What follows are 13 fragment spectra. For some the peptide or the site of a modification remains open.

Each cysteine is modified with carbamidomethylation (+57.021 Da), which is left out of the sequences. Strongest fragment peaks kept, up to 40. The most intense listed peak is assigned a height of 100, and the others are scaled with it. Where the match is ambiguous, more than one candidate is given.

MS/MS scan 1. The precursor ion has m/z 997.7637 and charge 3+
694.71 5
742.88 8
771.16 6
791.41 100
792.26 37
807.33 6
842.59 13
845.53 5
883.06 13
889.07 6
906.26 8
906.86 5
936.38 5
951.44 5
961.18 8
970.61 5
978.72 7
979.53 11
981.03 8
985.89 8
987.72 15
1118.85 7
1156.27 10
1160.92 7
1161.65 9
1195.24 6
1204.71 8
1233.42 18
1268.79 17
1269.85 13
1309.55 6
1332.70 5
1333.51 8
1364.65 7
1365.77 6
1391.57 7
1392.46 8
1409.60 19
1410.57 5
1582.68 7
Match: YYQAGSSEMYGATPPPQDENTM[+15.9949]FHPR as its M+1 isotope
Confidence in the match: fairly confident, 90%
Source protein: GDP-mannose 4,6-dehydratase (KP509_34G056900, A0A8T2QK35); Taxon: Ceratopteris richardii
Annotation:
742.88 y12²⁺
791.41 y13²⁺
883.06 y24-H2O³⁺ or y24-NH3³⁺
987.72 y17²⁺
1160.92 y20²⁺
1204.71 y21²⁺
1233.42 y22²⁺
1268.79 y23²⁺
1332.70 y24²⁺
1391.57 b13-H2O
1392.46 b13-NH3
1409.60 b13
1410.57 b13 M+1

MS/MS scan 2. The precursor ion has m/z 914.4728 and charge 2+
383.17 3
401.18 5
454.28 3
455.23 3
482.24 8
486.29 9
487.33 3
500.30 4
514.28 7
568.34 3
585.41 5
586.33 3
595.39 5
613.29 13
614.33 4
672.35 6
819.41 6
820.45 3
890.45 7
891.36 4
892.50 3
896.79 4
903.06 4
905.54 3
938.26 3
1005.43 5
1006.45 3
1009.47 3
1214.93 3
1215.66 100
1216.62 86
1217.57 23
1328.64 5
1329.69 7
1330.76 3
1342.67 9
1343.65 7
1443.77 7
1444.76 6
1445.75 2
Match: VN[+0.9840]GIDIPLDAFGEPLEK
Confidence in the match: fairly confident, 95%
Source protein: NAD(P)-binding domain-containing protein (KP509_02G093000, A0A8T2VGU6); Taxon: Ceratopteris richardii
Annotation:
482.24 b5-H2O
486.29 y4
487.33 y4 M+1
500.30 b5
585.41 a6
595.39 b6-H2O
613.29 b6
614.33 b6 M+1
672.35 y6
819.41 y7
820.45 y7 M+1
890.45 y8
891.36 y8 M+1
905.54 precursor-H2O²⁺
1005.43 y9
1006.45 y9 M+1
1009.47 b10
1215.66 y11
1216.62 y11 M+1
1328.64 y12
1342.67 b13
1343.65 b13 M+1
1443.77 y13
1444.76 y13 M+1

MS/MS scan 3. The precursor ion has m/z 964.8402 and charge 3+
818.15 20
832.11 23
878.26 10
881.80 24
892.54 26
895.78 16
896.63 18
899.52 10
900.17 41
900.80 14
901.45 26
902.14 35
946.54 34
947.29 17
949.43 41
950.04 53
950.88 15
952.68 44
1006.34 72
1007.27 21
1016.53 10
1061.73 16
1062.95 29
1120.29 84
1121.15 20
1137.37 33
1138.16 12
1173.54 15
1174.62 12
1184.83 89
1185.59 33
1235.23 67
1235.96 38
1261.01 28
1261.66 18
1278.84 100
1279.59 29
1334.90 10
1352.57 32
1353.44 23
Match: TSFSTEDLLVNLIAVANSIDSNKPSGAK as its M+1 isotope
Confidence in the match: fairly confident, 90%
Source protein: Ribosomal protein (KP509_36G042400, A0A8T2QBD8); Taxon: Ceratopteris richardii
Annotation:
900.17 y18²⁺
902.14 y26³⁺
949.43 y19²⁺
1006.34 y20²⁺
1016.53 y10
1062.95 y21²⁺
1120.29 y22²⁺
1184.83 y23²⁺
1235.23 y24²⁺
1278.84 y25²⁺
1352.57 y26²⁺

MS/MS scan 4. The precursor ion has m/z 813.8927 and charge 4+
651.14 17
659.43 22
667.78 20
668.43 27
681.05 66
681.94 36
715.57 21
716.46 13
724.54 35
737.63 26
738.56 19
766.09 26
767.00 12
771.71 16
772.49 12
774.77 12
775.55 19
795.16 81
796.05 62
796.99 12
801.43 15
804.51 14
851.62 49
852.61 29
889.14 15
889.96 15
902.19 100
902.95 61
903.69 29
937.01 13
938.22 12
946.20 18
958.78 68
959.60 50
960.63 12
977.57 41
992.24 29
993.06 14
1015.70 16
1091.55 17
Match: GHEGANAEDGPWLITLDIPSYM[+15.9949]PVMQHVR as its M+3 isotope
Confidence in the match: tentative, 50%
Other candidates: GHEGANAEDGPWLITLDIPSYMPVM[+15.9949]QHVR as its M+3 isotope (tentative, 40%)
Source protein: oligopeptidase A (KP509_12G069900, A0A8T2TK49); Taxon: Ceratopteris richardii
Annotation for the leading candidate:
667.78 b13²⁺
681.05 y11²⁺
724.54 b14²⁺
774.77 b15²⁺
795.16 y13²⁺
851.62 y14²⁺
889.14 b17²⁺
902.19 y15²⁺
958.78 y16²⁺

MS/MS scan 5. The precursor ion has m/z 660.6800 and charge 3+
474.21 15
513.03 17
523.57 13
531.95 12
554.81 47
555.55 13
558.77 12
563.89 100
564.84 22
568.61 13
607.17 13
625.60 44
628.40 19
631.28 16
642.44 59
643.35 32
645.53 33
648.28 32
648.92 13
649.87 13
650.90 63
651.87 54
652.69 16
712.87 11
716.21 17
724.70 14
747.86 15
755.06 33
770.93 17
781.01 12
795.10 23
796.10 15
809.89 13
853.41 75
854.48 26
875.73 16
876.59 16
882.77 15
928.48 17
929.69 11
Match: KVTAADGPIPTPDIANGDAR as its M+1 isotope
Confidence in the match: tentative, 60%
Annotation:
563.89 y11²⁺
716.21 y7
724.70 b15²⁺
755.06 y15²⁺
809.89 b17²⁺
853.41 b9
854.48 b9 M+1
928.48 y9

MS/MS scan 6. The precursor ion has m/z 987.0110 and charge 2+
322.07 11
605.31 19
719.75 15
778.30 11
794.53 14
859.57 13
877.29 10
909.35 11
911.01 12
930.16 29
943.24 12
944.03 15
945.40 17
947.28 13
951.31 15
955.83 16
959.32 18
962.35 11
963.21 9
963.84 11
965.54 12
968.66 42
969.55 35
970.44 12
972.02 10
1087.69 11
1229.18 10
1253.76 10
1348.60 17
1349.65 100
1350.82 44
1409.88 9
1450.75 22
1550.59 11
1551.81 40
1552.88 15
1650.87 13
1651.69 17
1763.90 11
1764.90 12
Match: AHIVTTPGSGFGPAGEGFIR as its M+2 isotope
Confidence in the match: tentative, 60%
Annotation:
322.07 b3
605.31 b6-H2O
1348.60 y14
1550.59 y16

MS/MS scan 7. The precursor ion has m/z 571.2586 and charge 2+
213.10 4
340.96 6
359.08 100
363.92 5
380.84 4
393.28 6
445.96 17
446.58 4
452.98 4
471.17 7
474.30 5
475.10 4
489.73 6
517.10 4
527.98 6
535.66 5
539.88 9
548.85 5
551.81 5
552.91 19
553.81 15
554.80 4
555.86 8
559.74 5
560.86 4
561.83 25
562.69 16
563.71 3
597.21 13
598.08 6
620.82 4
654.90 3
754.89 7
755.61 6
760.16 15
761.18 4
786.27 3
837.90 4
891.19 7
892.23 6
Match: YSMYGHVER
Confidence in the match: confident, 99%
Source protein: NAD(P)H dehydrogenase (quinone) (KP509_35G040600, A0A8T2QGB4); Taxon: Ceratopteris richardii; Peptide ends: one end was not made by the enzyme
Annotation:
363.92 b3-H2O
445.96 y7²⁺
489.73 y8²⁺
539.88 y4
561.83 precursor-H2O²⁺
597.21 y5
598.08 y5 M+1
760.16 y6
761.18 y6 M+1
891.19 y7

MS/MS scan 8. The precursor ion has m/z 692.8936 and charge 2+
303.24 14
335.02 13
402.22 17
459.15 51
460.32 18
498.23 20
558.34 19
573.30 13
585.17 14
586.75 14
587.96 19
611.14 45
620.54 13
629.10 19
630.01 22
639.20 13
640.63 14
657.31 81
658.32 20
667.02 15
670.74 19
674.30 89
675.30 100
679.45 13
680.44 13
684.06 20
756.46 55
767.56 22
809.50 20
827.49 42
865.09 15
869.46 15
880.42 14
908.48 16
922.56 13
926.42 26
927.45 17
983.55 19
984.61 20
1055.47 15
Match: ELSADIVVVGVGAR
Confidence in the match: confident, 99%
Annotation:
303.24 y3
402.22 y4
459.15 y5
460.32 y5 M+1
498.23 b5-H2O
558.34 y6
611.14 b6-H2O
657.31 y7
658.32 y7 M+1
684.06 precursor-H2O²⁺
756.46 y8
809.50 b8-H2O
827.49 b8
869.46 y9
908.48 b9-H2O
926.42 b9
927.45 b9 M+1
983.55 b10
984.61 y10
1055.47 y11

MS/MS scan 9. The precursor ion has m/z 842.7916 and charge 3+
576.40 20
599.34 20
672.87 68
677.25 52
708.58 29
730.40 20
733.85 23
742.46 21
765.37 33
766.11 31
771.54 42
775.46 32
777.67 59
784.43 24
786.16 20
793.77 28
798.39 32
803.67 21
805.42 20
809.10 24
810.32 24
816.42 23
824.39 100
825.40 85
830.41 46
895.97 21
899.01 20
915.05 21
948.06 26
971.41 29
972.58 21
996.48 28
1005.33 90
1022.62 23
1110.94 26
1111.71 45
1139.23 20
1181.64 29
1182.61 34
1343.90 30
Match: VLPAAFEGGEPLPEGMLWLLVTGK as its M+2 isotope
Confidence in the match: tentative, 60%
Annotation:
599.34 b6
672.87 y12²⁺
777.67 y14²⁺
798.39 b16²⁺
816.42 y7
824.39 b9-H2O
899.01 y17²⁺
948.06 b18²⁺
971.41 b10
972.58 b10 M+1
1110.94 b21²⁺
1181.64 b12
1343.90 y12

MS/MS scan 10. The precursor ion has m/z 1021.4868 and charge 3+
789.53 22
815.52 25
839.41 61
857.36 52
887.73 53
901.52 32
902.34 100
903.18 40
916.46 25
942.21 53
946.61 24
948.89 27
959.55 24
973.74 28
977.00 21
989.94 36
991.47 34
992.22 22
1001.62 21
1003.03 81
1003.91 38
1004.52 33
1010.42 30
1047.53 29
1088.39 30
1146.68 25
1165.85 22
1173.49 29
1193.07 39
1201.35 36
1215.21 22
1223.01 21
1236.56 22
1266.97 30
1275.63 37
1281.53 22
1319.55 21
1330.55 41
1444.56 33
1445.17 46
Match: SPTDLFPASWATGTYFGSQCSDQGLLVR as its M+1 isotope
Confidence in the match: fairly confident, 90%
Source protein: Uncharacterized protein (KP509_33G063300, A0A8T2QRW4); Taxon: Ceratopteris richardii
Annotation:
789.53 b15-H2O²⁺
815.52 y14²⁺
887.73 y8
916.46 b9
1047.53 y9
1088.39 b20²⁺
1173.49 b11
1201.35 y22²⁺
1281.53 b24²⁺
1319.55 y12
1444.56 b27²⁺

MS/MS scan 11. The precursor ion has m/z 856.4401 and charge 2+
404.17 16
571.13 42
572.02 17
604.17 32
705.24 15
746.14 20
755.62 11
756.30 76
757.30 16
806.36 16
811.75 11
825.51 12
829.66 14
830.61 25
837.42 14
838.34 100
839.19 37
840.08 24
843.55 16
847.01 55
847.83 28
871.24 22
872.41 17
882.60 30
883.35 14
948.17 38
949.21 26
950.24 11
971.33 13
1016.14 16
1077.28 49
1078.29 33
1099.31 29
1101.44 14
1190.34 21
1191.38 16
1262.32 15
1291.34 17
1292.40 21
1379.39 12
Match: VTTFYEVDGKPIGER as its M+1 isotope
Confidence in the match: confident, 99%
Source protein: Beta-glucosidase (KP509_11G082200, A0A8T2TRM4); Taxon: Ceratopteris richardii
Annotation:
571.13 y5
572.02 y5 M+1
705.24 y12²⁺
755.62 y13²⁺
756.30 y7
757.30 y7 M+1
806.36 y14²⁺
847.01 precursor-H2O²⁺
871.24 y8
1099.31 y10
1262.32 y11

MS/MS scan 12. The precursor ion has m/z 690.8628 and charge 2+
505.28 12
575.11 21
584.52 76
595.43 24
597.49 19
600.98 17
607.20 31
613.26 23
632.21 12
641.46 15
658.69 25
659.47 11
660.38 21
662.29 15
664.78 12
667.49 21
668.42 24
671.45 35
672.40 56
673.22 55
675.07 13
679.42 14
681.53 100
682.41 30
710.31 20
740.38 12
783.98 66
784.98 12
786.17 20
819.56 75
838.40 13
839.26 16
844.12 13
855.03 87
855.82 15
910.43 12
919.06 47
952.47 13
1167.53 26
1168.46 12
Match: VLTDLQDKYER as its M+1 isotope
Confidence in the match: tentative, 40%
Annotation:
584.52 y9²⁺
595.43 y4
681.53 precursor-H2O²⁺
710.31 y5
838.40 y6
1167.53 y9
1168.46 y9 M+1

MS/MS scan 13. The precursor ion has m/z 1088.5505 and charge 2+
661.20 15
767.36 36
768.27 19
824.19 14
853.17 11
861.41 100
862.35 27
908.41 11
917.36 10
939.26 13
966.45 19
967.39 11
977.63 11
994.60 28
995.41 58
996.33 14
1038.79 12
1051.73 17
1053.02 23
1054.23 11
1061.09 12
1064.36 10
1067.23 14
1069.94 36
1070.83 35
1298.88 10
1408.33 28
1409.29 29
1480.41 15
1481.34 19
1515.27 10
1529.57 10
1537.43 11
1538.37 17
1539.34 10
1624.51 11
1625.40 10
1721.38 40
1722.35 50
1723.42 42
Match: VSGPLPSGPTTEIDYSVTQAR as its M+1 isotope
Confidence in the match: confident, 99%
Source protein: L-ascorbate oxidase (KP509_07G001300, A0A8T2UEN8); Taxon: Ceratopteris richardii
Annotation:
661.20 y6
824.19 y7
861.41 y16²⁺
939.26 y8
966.45 y18²⁺ or a11
995.41 y19²⁺
1480.41 y13
1537.43 y14
1624.51 y15
1625.40 y15 M+1
1721.38 y16
1722.35 y16 M+1

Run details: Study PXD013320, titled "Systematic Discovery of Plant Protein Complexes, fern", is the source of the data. The sample was sourced from Ceratopteris richardii. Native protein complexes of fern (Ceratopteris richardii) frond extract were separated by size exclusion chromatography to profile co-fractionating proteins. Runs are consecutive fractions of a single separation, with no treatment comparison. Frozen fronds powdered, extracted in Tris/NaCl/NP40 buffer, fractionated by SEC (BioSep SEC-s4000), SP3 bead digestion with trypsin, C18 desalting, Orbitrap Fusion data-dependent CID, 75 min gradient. The peptides result from digestion with trypsin. Run on Orbitrap Fusion. Fragment tolerance: 0.5 m/z.